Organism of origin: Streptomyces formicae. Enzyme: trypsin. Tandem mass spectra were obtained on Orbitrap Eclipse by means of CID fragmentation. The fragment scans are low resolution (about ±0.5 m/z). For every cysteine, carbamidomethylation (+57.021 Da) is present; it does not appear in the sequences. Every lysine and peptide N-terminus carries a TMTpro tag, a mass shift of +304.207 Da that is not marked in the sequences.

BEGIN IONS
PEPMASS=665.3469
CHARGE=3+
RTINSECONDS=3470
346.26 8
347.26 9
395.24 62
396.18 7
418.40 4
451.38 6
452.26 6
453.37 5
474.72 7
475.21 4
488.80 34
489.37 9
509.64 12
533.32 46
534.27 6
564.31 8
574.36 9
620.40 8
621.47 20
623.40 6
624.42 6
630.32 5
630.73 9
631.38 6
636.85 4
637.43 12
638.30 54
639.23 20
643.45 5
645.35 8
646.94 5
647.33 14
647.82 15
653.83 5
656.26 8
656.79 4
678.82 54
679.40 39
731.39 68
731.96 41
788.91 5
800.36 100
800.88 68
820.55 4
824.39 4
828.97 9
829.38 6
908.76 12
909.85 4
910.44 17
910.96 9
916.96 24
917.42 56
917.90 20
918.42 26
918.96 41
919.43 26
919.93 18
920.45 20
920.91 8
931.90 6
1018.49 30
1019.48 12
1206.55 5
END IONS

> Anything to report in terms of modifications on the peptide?
No, none to report.

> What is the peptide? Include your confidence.
LDSLSRPPADQDGYR (near certain)

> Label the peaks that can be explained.
  395.24 y3
  396.18 y3 iso1
  418.40 b1
  488.80 b6²⁺
  509.64 y9²⁺
  533.32 b2
  534.27 b2 iso1
  621.47 b9²⁺
  631.38 y11²⁺
  638.30 y5
  639.23 y5 iso1
  678.82 b10²⁺
  731.39 y13²⁺
  788.91 y14²⁺
  800.36 b12²⁺
  820.55 b5
  824.39 y7
  828.97 b13²⁺
  910.44 b14²⁺
  1018.49 y9
  1019.48 y9 iso1

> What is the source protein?
Putative secreted protein (KY5_0310c, A0A291Q1F6), residues 327 to 341.

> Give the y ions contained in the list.
y3, y5, y7, y9, y11, y13 and y14.

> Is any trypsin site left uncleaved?
Count: 0.

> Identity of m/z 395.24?
What appears at m/z 395.24 is y3, namely the last 3 residues (GYR), charge 1+.